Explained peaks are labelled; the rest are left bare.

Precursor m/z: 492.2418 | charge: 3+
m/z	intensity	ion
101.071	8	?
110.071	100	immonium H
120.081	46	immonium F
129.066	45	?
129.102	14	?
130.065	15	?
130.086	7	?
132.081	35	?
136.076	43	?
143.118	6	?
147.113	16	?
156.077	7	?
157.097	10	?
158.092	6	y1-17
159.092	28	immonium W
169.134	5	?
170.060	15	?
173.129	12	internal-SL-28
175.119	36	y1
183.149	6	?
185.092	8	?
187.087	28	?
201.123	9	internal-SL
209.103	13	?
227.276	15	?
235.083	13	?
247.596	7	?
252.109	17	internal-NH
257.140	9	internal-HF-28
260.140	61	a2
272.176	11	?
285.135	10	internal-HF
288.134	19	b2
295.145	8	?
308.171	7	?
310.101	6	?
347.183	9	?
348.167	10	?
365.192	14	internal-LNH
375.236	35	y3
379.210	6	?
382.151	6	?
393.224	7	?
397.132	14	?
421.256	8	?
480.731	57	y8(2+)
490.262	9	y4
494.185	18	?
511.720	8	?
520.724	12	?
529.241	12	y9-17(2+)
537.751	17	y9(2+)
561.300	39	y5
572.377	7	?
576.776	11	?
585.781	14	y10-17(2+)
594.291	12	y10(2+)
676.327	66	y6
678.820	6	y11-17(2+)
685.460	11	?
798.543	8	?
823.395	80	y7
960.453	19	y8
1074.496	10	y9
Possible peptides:
* TWLNHFDADSLR 0.99
Molecular formula: C66H95N19O20 | Theoretical neutral mass: 1473.7001 Da | Precursor error: +2.4 ppm | Matched intensity: 61% | Bond coverage: 9 of 11 | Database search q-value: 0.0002 | Precursor neutral mass: 1473.704 Da | Residues the ladder does not order: T1-W2, S10-L11

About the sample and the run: Enzymatic digestion was performed using trypsin. Fragmented using HCD.